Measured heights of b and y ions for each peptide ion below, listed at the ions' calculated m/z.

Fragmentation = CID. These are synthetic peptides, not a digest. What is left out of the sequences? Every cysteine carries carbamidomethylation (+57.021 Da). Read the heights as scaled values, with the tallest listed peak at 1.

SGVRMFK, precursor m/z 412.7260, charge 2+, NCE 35
145.0608 = 0.017 = b2, 147.1128 = 0.163 = y1, 244.1292 = 0.020 = b3, 266.1390 = 0.017 = b5++,
291.1650 = 0.015 = y4++, 294.1812 = 0.089 = y2, 339.6732 = 0.038 = b6++, 340.6992 = 0.069 = y5++,
369.2100 = 0.193 = y6++, 400.2303 = 0.092 = b4, 425.2217 = 0.048 = y3, 531.2708 = 0.194 = b5,
581.3228 = 0.104 = y4, 678.3392 = 1.000 = b6, 680.3912 = 0.064 = y5, 737.4127 = 0.068 = y6

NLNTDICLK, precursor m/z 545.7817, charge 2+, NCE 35
228.1343 = 0.321 = b2, 260.1969 = 0.021 = y2, 267.1594 = 0.001 = y4++, 342.1772 = 0.037 = b3,
375.1967 = 0.005 = y6++, 420.2275 = 0.108 = y3, 432.2182 = 0.023 = y7++, 443.2249 = 0.066 = b4,
488.7602 = 0.093 = y8++, 533.3116 = 0.078 = y4, 558.2518 = 0.033 = b5, 648.3385 = 0.111 = y5,
671.3359 = 0.047 = b6, 749.3862 = 0.246 = y6, 831.3665 = 0.020 = b7, 863.4291 = 1.000 = y7,
944.4506 = 0.037 = b8, 976.5132 = 0.003 = y8

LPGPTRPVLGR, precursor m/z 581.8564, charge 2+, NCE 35
175.1190 = 0.115 = y1, 211.1441 = 0.166 = b2, 232.1404 = 0.045 = y2, 268.1656 = 0.034 = b3,
271.1765 = 0.004 = y5++, 345.2245 = 0.047 = y3, 349.2270 = 0.009 = y6++, 360.2136 = 0.009 = b7++,
365.2183 = 0.015 = b4, 409.7478 = 0.031 = b8++, 444.2929 = 0.042 = y4, 448.2773 = 0.340 = y8++,
466.2660 = 0.066 = b5, 466.2898 = 0.066 = b9++, 476.7880 = 1.000 = y9++, 494.8005 = 0.071 = b10++,
525.3143 = 0.513 = y10++, 541.3456 = 0.555 = y5, 622.3671 = 0.175 = b6, 697.4468 = 0.014 = y6,
719.4199 = 0.018 = b7, 798.4944 = 0.028 = y7, 818.4883 = 0.085 = b8, 895.5472 = 0.070 = y8,
931.5724 = 0.097 = b9, 952.5687 = 0.285 = y9, 988.5938 = 0.375 = b10, 1049.6215 = 0.016 = y10

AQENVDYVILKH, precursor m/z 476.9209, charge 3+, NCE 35
156.0768 = 0.037 = y1, 199.1315 = 0.005 = y3++, 200.1030 = 0.117 = b2, 255.6736 = 0.014 = y4++,
284.1717 = 0.007 = y2, 305.2078 = 0.013 = y5++, 329.1456 = 0.017 = b3, 386.7394 = 0.065 = y6++,
397.2558 = 0.026 = y3, 443.1885 = 0.009 = b4, 444.2529 = 0.042 = y7++, 493.7871 = 0.026 = y8++,
510.3398 = 0.050 = y4, 542.2569 = 0.015 = b5, 550.8086 = 0.104 = y9++, 609.4083 = 0.021 = y5,
615.3299 = 1.000 = y10++, 637.3430 = 0.007 = b11++, 657.2839 = 0.021 = b6, 679.3591 = 0.024 = y11++,
772.4716 = 0.014 = y6, 820.3472 = 0.014 = b7, 887.4985 = 0.012 = y7, 919.4156 = 0.007 = b8,
986.5670 = 0.003 = y8, 1032.4996 = 0.003 = b9, 1145.5837 = 0.003 = b10

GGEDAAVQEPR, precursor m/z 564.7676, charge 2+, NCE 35
175.1190 = 0.020 = y1, 244.0928 = 0.045 = b3, 272.1717 = 0.441 = y2, 350.1928 = 0.002 = y6++,
359.1198 = 0.108 = b4, 401.2143 = 0.530 = y3, 430.1569 = 0.264 = b5, 443.2249 = 0.012 = y8++,
501.1940 = 0.378 = b6, 507.7462 = 0.042 = y9++, 529.2729 = 1.000 = y4, 536.2569 = 0.011 = y10++,
600.2624 = 0.558 = b7, 628.3413 = 0.822 = y5, 699.3784 = 0.674 = y6, 728.3210 = 0.342 = b8,
770.4155 = 0.171 = y7, 857.3635 = 0.329 = b9, 885.4424 = 0.118 = y8, 954.4163 = 0.009 = b10,
1014.4850 = 0.001 = y9

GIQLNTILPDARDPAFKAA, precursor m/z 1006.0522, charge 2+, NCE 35
289.1870 = 0.013 = y3, 299.1714 = 0.019 = b3, 412.2554 = 0.027 = b4, 436.2554 = 0.041 = y4,
507.2926 = 0.025 = y5, 526.2984 = 0.022 = b5, 531.2723 = 0.002 = y10++, 579.7988 = 0.011 = y11++,
604.3453 = 0.463 = y6, 627.3461 = 0.046 = b6, 636.3408 = 0.006 = y12++, 692.8828 = 0.006 = y13++,
704.3832 = 0.030 = b13++, 719.3723 = 0.031 = y7, 740.4301 = 0.107 = b7, 743.4066 = 0.008 = y14++,
788.4281 = 0.042 = b15++, 800.4281 = 0.045 = y15++, 853.5142 = 0.185 = b8, 856.9702 = 0.043 = y16++,
861.9623 = 0.091 = b16++, 875.4734 = 0.087 = y8, 920.9995 = 0.073 = y17++, 926.0098 = 0.063 = b17++,
946.5105 = 0.697 = y9, 950.5670 = 0.019 = b9, 961.5283 = 0.868 = b18++, 977.5414 = 0.015 = y18++,
1061.5375 = 0.039 = y10, 1065.5939 = 0.027 = b10, 1136.6310 = 0.022 = b11, 1158.5902 = 1.000 = y11,
1271.6743 = 0.530 = y12, 1292.7321 = 0.073 = b12, 1384.7583 = 0.150 = y13, 1407.7590 = 1.000 = b13,
1485.8060 = 0.080 = y14, 1504.8118 = 0.004 = b14, 1575.8489 = 0.081 = b15, 1599.8489 = 0.063 = y15,
1712.9330 = 0.015 = y16, 1722.9174 = 0.110 = b16, 1840.9916 = 0.001 = y17

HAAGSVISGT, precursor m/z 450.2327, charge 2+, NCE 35
177.0870 = 0.102 = y2, 209.1033 = 0.039 = b2, 262.1348 = 0.006 = b6++, 264.1190 = 0.214 = y3,
280.1404 = 0.014 = b3, 318.6768 = 0.093 = b7++, 337.1619 = 0.002 = b4, 362.1928 = 0.085 = b8++,
377.2031 = 0.150 = y4, 390.7036 = 0.090 = b9++, 424.1939 = 0.020 = b5, 476.2715 = 0.020 = y5,
523.2623 = 0.203 = b6, 563.3035 = 0.001 = y6, 620.3250 = 0.007 = y7, 636.3464 = 1.000 = b7,
691.3621 = 0.006 = y8, 723.3784 = 0.451 = b8, 762.3992 = 0.011 = y9, 780.3999 = 0.282 = b9

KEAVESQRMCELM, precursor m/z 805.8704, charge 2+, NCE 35
258.1448 = 0.061 = b2, 263.1424 = 0.020 = y2, 329.1819 = 0.028 = b3, 386.6954 = 0.005 = b7++,
392.1850 = 0.028 = y3, 420.1823 = 0.010 = y6++, 428.2504 = 0.066 = b4, 484.2115 = 0.016 = y7++,
530.2662 = 0.026 = b9++, 552.2156 = 0.036 = y4, 557.2930 = 0.056 = b5, 592.2488 = 0.042 = y9++,
610.2816 = 0.048 = b10++, 644.3250 = 0.061 = b6, 674.8029 = 0.578 = b11++, 677.3016 = 0.047 = y11++,
683.2561 = 0.019 = y5, 731.3448 = 1.000 = b12++, 772.3835 = 0.121 = b7, 839.3572 = 0.089 = y6,
928.4847 = 0.058 = b8, 967.4158 = 0.116 = y7, 1054.4479 = 0.238 = y8, 1059.5251 = 0.072 = b9,
1183.4905 = 0.350 = y9, 1219.5558 = 0.037 = b10, 1282.5588 = 0.125 = y10, 1348.5984 = 0.018 = b11,
1353.5959 = 0.185 = y11, 1461.6825 = 0.004 = b12, 1482.6385 = 0.126 = y12

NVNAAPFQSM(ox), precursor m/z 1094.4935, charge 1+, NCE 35
328.1616 = 0.003 = b3, 381.1439 = 0.016 = y3, 399.1987 = 0.003 = b4, 470.2358 = 0.026 = b5,
528.2123 = 0.009 = y4, 567.2885 = 0.005 = b6, 625.2650 = 1.000 = y5, 696.3021 = 0.151 = y6,
714.3569 = 0.027 = b7, 767.3392 = 0.056 = y7, 842.4155 = 0.070 = b8, 881.3822 = 0.094 = y8,
929.4476 = 0.075 = b9, 980.4506 = 0.014 = y9

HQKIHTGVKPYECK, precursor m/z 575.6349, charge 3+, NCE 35
218.5967 = 0.009 = y3++, 254.1555 = 0.004 = b4++, 266.1248 = 0.163 = b2, 300.1283 = 0.002 = y4++,
307.1435 = 0.438 = y2, 322.6850 = 0.046 = b5++, 348.6547 = 0.021 = y5++, 373.2088 = 0.061 = b6++,
394.2197 = 0.029 = b3, 401.7196 = 0.040 = b7++, 412.7022 = 0.058 = y6++, 436.1860 = 0.028 = y3,
451.2538 = 0.193 = b8++, 462.2364 = 0.029 = y7++, 490.7471 = 0.072 = y8++, 507.3038 = 0.049 = b4,
515.3013 = 0.245 = b9++, 541.2710 = 0.283 = y9++, 563.8276 = 1.000 = b10++, 599.2494 = 0.024 = y4,
609.8004 = 0.071 = y10++, 644.3627 = 0.081 = b5, 645.3593 = 0.072 = b11++, 666.3425 = 0.143 = y11++,
696.3021 = 0.508 = y5, 709.8806 = 0.890 = b12++, 730.3900 = 0.807 = y12++, 745.4104 = 0.035 = b6,
789.8959 = 0.273 = b13++, 794.4193 = 0.403 = y13++, 802.4318 = 0.007 = b7, 824.3971 = 0.101 = y6,
901.5002 = 0.073 = b8, 923.4655 = 0.030 = y7, 980.4870 = 0.071 = y8, 1029.5952 = 0.021 = b9,
1081.5347 = 0.043 = y9, 1126.6479 = 0.001 = b10, 1218.5936 = 0.008 = y10, 1331.6776 = 0.007 = y11

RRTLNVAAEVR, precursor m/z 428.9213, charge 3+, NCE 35
157.1084 = 0.004 = b2++, 175.1190 = 0.039 = y1, 202.1186 = 0.001 = y3++, 207.6322 = 0.004 = b3++,
237.6372 = 0.002 = y4++, 264.1743 = 0.002 = b4++, 273.1557 = 0.007 = y5++, 274.1874 = 0.409 = y2,
313.2095 = 0.015 = b2, 321.1957 = 0.017 = b5++, 322.6899 = 0.001 = y6++, 370.7299 = 0.014 = b6++,
403.2299 = 0.017 = y3, 406.2485 = 0.051 = b7++, 414.2572 = 0.030 = b3, 441.7670 = 0.075 = b8++,
474.2671 = 0.057 = y4, 506.2883 = 1.000 = b9++, 527.3412 = 0.001 = b4, 545.3042 = 0.057 = y5,
555.8226 = 0.058 = b10++, 564.8278 = 0.029 = y10++, 641.3842 = 0.002 = b5, 644.3726 = 0.014 = y6,
740.4526 = 0.001 = b6, 758.4155 = 0.003 = y7, 811.4897 = 0.002 = b7, 871.4996 = 0.005 = y8,
882.5268 = 0.001 = b8, 972.5472 = 0.002 = y9, 1011.5694 = 0.002 = b9, 1110.6378 = 0.001 = b10

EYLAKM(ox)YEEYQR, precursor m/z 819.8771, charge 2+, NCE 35
293.1132 = 0.092 = b2, 303.1775 = 0.043 = y2, 376.6860 = 0.018 = b6++, 406.1973 = 0.133 = b3,
444.1983 = 0.004 = y6++, 458.2177 = 0.009 = b7++, 466.2408 = 0.308 = y3, 477.2344 = 0.105 = b4,
517.7160 = 0.008 = y7++, 522.7390 = 0.014 = b8++, 581.7635 = 0.229 = y8++, 587.2603 = 0.045 = b9++,
595.2834 = 0.381 = y4, 605.3293 = 0.040 = b5, 617.2820 = 0.351 = y9++, 668.7919 = 0.009 = b10++,
673.8241 = 0.461 = y10++, 724.3260 = 0.248 = y5, 752.3647 = 0.119 = b6, 755.3558 = 0.620 = y11++,
887.3893 = 0.678 = y6, 915.4280 = 0.040 = b7, 1034.4248 = 1.000 = y7, 1044.4707 = 0.154 = b8,
1162.5198 = 0.368 = y8, 1173.5133 = 0.121 = b9, 1233.5569 = 0.314 = y9, 1336.5765 = 0.040 = b10,
1346.6409 = 0.054 = y10, 1464.6351 = 0.056 = b11